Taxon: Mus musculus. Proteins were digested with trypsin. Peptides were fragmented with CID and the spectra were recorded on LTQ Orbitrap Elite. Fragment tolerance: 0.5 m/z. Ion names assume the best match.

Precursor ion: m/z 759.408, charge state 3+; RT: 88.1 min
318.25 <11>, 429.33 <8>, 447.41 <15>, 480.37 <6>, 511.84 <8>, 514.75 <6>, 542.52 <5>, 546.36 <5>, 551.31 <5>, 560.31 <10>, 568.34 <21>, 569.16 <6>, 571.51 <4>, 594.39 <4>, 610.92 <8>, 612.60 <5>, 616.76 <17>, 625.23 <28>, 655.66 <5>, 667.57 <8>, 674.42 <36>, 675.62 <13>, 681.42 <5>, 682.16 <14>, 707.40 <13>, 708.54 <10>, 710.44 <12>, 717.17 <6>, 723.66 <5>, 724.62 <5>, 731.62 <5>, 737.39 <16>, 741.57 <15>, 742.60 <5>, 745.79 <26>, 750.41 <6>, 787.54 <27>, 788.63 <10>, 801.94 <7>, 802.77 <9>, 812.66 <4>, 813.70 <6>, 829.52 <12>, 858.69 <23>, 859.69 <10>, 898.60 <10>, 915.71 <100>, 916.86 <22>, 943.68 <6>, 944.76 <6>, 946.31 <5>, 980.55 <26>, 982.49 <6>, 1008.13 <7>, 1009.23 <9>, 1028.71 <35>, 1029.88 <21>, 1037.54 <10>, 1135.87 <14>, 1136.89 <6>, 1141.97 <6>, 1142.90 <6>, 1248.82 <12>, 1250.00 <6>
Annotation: y3 = 318.25, y4 = 447.41, y5 = 560.31, y6 = 674.42, y7 = 787.54, y8 = 858.69, y10 = 1028.71, y11 = 1141.97, y11++ = 571.51, b4 = 480.37, b5 = 594.39, b6 = 707.40, b9++ = 511.84, b10 = 1135.87, b10++ = 568.34, b11 = 1248.82, b11++ = 625.23, b12++ = 681.42, b14++ = 745.79, b19++ = 1037.54, y4-H2O = 429.33, y5-H2O = 542.52, y9-NH3 = 898.60, y9 or b17++ = 915.71, y6 13C = 675.62, y7 13C = 788.63, y8 13C = 859.69, y10 13C = 1029.88, b10 13C = 1136.89, b11 13C = 1250.00
Peptide candidates:
1. [Carbamidomethyl]-GHLDNISNNLLIGAINIENGK (long shot, 35%)
2. GH[Carbamidomethyl]LDNISNNLLIGAINIENGK (long shot, 25%)
3. GHLD[Carbamidomethyl]NISNNLLIGAINIENGK (long shot, 10%)
Positional isomers that this scan does not fully resolve.